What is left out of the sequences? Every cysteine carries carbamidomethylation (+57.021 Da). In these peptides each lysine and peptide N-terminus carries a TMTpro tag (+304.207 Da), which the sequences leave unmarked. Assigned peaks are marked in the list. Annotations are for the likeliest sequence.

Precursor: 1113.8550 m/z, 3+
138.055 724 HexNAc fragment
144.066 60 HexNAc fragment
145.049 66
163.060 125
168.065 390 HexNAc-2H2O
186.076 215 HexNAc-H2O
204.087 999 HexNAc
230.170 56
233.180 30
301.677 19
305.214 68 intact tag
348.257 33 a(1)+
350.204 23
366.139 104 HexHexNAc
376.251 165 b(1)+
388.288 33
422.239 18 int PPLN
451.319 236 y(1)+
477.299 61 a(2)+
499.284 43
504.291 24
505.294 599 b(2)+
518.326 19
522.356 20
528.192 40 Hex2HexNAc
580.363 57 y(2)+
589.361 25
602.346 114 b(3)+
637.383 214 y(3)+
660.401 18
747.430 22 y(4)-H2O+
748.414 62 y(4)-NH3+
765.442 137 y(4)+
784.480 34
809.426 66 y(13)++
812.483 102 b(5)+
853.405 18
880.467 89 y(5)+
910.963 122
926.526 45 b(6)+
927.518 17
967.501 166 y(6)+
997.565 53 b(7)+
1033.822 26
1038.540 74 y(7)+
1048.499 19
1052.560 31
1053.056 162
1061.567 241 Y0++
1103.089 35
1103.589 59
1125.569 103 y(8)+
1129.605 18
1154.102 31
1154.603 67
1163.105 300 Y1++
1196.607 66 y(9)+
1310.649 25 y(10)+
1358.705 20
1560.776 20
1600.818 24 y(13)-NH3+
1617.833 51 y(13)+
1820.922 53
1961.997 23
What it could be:
  AEPPLN[Glycan:HexNAc2Hex5]ASASDQGEK selected as M+1	highly likely
Formula: C124[13C]14H226N22[15N]4O67; Theoretical neutral mass: 3337.5428 Da; Explained intensity: 82%; From protein: Hypoxia up-regulated protein 1 (HYOU1, Q9Y4L1); Location: 926-940; Species: Homo sapiens; Precursor neutral mass: 3338.543 Da (M+1 peak); Stretches of unproven order: P4-L5

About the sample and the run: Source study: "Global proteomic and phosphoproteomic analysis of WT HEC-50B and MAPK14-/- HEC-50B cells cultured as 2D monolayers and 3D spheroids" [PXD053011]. In terms of species, the sample is from Homo sapiens. Recorded for this sample: strain: HEC-50B; material: cells; time: 12 days culture; extract: phosphopeptides (Fe-NTA enrichment); mixed conditions: wild type and MAPK14 knockout, 2D monolayer and 3D spheroid; fraction: 1. Digestion protease: trypsin. The fragmentation method was HCD, and the measurements were made on Orbitrap Exploris 480.